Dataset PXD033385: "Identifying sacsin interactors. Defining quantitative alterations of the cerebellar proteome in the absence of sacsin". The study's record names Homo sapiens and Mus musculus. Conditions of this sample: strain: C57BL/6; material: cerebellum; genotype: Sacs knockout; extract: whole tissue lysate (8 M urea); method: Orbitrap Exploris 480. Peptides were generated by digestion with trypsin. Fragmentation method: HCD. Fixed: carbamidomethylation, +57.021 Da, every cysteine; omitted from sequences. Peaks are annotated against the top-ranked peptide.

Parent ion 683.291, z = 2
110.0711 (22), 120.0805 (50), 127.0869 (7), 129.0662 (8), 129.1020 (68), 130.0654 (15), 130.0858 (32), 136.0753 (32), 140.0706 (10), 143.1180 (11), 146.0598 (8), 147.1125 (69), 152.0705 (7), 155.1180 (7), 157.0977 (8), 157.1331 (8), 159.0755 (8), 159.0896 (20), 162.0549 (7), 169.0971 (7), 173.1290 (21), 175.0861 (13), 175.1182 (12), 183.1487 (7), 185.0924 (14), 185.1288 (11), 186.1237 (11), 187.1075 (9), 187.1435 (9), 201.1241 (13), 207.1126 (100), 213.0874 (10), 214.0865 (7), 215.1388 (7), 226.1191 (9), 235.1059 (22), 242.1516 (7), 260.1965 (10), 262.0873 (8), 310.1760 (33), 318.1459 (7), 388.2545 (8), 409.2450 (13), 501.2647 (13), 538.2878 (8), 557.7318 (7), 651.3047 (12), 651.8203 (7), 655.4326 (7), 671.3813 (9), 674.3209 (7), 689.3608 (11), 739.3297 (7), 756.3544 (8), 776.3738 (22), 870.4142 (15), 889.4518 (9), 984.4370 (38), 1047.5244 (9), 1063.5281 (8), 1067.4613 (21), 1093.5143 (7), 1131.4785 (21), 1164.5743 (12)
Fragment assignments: 120.0805 (Imm-F), 129.1020 (y1-H2O), 130.0858 (y1-NH3), 136.0753 (Imm-Y), 147.1125 (y1), 159.0896 (Imm-W), 207.1126 (a2), 235.1059 (b2), 262.0873 (internal M(ox)N), 310.1760 (y2), 318.1459 (b3-CH4SO), 409.2450 (y3), 538.2878 (y4), 557.7318 (y8-NH3 2+), 739.3297 (y5-NH3), 756.3544 (y5), 984.4370 (y7), 1131.4785 (y8)
ID: SFM(ox)NNW(diox)EVYK (0.90)
Chemical formula: C61H84N14O20S
Calculated monoisotopic mass: 1364.5707 Da
Matched intensity: 53%
Measured neutral mass: 1364.567 Da
Order taken from the database: S1-F2